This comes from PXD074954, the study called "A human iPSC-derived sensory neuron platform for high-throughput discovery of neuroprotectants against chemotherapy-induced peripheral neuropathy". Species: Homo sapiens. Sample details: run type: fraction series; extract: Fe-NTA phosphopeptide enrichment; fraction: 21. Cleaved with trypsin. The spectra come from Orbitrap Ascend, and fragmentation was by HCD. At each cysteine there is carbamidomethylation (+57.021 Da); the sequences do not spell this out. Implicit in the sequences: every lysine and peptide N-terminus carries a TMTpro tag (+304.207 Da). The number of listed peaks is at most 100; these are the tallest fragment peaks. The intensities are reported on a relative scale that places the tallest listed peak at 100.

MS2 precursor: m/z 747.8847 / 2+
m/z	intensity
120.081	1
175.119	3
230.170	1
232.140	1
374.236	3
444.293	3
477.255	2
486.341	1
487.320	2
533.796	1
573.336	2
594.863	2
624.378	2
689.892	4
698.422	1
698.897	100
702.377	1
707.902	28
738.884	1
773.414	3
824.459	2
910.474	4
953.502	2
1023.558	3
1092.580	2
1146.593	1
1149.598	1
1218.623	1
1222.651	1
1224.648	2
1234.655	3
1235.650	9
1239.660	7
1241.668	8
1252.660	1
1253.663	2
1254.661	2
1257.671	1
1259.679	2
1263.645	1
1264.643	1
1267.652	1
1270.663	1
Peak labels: 698.897 (parent-H3PO4(2+)), 910.474 (y8), 773.414 (y7), 175.119 (y1), 1023.558 (y9), 444.293 (y4), 573.336 (y5), 477.255 (b6-H3PO4(2+)), 487.320 (b2-H3PO4), 953.502 (b6-H3PO4), 624.378 (b3-H3PO4), 824.459 (b5-H3PO4), 533.796 (b7-H3PO4(2+)), 738.884 (parent-H2O(2+)), 702.377 (y6), 232.140 (y2)
Assignment: S(+79.97)LHAEELVGR
How sure: 99%
Modified residues: phosphorylation on S1
Elemental formula: C55[13C]7H105N16[15N]2O22P
Theoretical neutral mass: 1493.7564 Da
Explained intensity: 59%
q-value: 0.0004
Source protein: Tuberin (TSC2, P49815)
Protein positions: 1346-1355
Precursor neutral mass: 1493.755 Da
Residues the ladder does not order: L7-V8